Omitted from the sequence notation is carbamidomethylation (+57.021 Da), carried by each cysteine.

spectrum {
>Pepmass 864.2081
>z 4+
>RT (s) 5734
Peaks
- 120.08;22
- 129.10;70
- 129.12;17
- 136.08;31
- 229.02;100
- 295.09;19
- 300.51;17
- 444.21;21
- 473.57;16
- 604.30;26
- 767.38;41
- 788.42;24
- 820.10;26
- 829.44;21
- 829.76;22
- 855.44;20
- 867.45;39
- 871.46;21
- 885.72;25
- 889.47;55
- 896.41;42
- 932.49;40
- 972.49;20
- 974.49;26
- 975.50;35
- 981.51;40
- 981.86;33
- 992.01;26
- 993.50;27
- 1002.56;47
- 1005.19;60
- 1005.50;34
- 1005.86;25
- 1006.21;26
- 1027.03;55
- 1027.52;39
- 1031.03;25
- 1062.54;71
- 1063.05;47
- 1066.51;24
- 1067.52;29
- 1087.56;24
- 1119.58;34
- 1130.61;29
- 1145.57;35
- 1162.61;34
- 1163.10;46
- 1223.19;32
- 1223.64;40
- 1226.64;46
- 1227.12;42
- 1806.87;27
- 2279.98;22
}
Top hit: KPVVYSNTIQSLAAIVRAM(ox)DTLGIEYGDKER
Match confidence: fairly confident
Calculated monoisotopic mass: 3452.7974 Da; Share of listed intensity explained: 33%; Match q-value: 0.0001; Protein's organism: Homo sapiens; Observed mass: 3452.803 Da
Matched peaks: 604.30 is y5, 767.38 is y6, 896.41 is y7, 1066.51 is y9, 1027.03 is y18^2, 1062.54 is y19^2, 1162.61 is y21^2, 1226.64 is y22^2, 788.42 is b7, 889.47 is b8, 1002.56 is b9, 1130.61 is b10, 1223.19 is b23^2, 871.46 is b8-H2O, 136.08 is immonium Y, 1067.52 is y9 13C

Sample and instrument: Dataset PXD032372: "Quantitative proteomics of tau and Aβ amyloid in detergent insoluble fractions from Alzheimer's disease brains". In terms of species, the sample is from Homo sapiens. Experimental condition: material: frontal cortex; clinical group: Alzheimer's disease. Proteins were cut into peptides with Lys-N. Setup: Orbitrap Eclipse, HCD.